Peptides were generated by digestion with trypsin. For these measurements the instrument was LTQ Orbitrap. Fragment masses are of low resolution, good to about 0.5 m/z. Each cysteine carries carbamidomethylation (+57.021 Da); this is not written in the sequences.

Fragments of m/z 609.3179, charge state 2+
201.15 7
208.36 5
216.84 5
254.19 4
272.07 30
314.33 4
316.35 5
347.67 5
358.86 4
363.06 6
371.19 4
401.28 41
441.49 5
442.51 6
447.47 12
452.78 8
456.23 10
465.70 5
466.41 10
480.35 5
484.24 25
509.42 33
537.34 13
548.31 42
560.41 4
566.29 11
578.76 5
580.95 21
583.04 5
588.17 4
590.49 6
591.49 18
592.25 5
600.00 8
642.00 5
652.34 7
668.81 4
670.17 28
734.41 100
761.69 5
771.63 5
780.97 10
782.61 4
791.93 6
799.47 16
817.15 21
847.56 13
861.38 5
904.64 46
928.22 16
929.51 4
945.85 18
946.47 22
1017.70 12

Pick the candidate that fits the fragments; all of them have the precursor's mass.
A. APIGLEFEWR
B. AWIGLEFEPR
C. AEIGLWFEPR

C fits best. The counts of b and y ions that match are 2 for A, 9 for B and 16 for C.

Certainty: 99%
Matched peaks: b2 at 201.15, y2-H2O at 254.19, y2 at 272.07, b3 at 314.33, b4 at 371.19, y3 at 401.28, y7 2+ at 452.78, a5 at 456.23, b5-H2O at 466.41, b5 at 484.24, y8 2+ at 509.42, y4 at 548.31, b6-H2O at 652.34, b6 at 670.17, y5 at 734.41, b7-H2O at 799.47, y6 at 847.56, y7 at 904.64, b8 at 946.47, y8 at 1017.70